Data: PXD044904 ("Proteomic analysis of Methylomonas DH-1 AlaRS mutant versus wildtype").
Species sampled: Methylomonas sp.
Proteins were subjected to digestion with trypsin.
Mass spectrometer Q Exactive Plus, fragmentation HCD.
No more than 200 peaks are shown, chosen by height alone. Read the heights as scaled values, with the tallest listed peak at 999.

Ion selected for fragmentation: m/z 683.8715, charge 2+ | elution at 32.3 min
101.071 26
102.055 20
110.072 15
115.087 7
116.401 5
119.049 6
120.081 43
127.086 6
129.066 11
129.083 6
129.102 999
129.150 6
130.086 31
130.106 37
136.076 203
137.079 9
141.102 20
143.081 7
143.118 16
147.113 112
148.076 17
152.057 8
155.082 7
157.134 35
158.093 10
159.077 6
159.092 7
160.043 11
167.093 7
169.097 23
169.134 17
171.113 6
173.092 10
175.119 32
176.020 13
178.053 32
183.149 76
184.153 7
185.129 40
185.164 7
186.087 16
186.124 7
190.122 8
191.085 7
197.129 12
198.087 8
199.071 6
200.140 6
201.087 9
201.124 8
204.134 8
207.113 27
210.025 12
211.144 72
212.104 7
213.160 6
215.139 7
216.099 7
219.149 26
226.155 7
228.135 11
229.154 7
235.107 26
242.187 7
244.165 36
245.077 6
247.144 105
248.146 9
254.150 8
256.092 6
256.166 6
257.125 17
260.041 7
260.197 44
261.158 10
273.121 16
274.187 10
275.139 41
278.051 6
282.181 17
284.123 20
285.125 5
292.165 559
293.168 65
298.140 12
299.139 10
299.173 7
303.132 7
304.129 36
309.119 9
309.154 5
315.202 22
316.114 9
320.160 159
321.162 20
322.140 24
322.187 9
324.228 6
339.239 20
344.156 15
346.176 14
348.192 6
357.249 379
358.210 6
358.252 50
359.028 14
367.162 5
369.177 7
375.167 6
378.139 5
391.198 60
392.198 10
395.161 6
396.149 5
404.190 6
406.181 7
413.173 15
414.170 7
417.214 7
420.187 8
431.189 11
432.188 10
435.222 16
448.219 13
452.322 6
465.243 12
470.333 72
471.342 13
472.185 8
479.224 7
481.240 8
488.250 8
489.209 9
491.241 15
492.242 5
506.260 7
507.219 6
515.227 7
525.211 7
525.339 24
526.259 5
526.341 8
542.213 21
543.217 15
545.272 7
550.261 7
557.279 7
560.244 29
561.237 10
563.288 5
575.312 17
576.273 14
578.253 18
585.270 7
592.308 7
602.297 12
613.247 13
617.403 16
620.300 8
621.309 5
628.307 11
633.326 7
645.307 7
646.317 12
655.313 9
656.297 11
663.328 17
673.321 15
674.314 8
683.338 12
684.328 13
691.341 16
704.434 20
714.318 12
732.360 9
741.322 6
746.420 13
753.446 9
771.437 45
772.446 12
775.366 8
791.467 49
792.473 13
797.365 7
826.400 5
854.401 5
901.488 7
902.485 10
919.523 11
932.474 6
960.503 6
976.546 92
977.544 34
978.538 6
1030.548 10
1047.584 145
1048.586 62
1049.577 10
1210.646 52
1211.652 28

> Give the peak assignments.
  101.071 immonium Q
  120.081 immonium F
  129.066 AG internal
  129.102 a1
  130.086 y1-NH3
  130.106 a1 M+1
  136.076 immonium Y
  137.079 immonium Y M+1
  147.113 y1
  158.093 GQ-CO internal
  183.149 LP-CO internal
  184.153 LP-CO internal M+1
  186.087 GQ internal
  198.087 QS-H2O internal
  207.113 YA-CO internal
  211.144 LP internal
  216.099 QS internal
  235.107 YA internal
  242.187 y2-H2O
  257.125 AGQ internal
  260.197 y2
  261.158 FL internal
  273.121 GQS internal
  292.165 a2
  293.168 a2 M+1
  303.132 QSS internal
  304.129 SSF-H2O internal
  320.160 b2
  321.162 b2 M+1
  322.140 SSF internal
  324.228 LPL internal
  339.239 y3-H2O
  344.156 AGQS internal
  348.192 SFL internal
  357.249 y3
  358.210 FLP internal
  358.252 y3 M+1
  391.198 b3
  392.198 b3 M+1
  420.187 YAGQ internal
  435.222 SSFL internal
  448.219 b4
  452.322 y4-H2O
  470.333 y4
  576.273 b5
  617.403 y5
  704.434 y6
  791.467 y7
  792.473 y7 M+1
  919.523 y8
  976.546 y9
  977.544 y9 M+1
  1030.548 y10-NH3
  1047.584 y10
  1048.586 y10 M+1
  1210.646 y11
  1211.652 y11 M+1

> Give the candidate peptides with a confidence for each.
[Carbamidomethyl]-VYAGQSSFLPLK
Confidence: 90%
Next best: none in contention

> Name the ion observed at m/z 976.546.
Ion: y9. m/z: 976.546. Corresponds to the last 9 residues (GQSSFLPLK), charge 1+.

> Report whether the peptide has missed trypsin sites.
Zero missed sites.

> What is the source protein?
Protein translocase subunit SecY (secY, A0AA91DAG8, Methylomonas koyamae), residues 250 to 261.

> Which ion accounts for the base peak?
The identity of the m/z 129.102 peak is a1: the first residue (V), charge 1+, minus CO.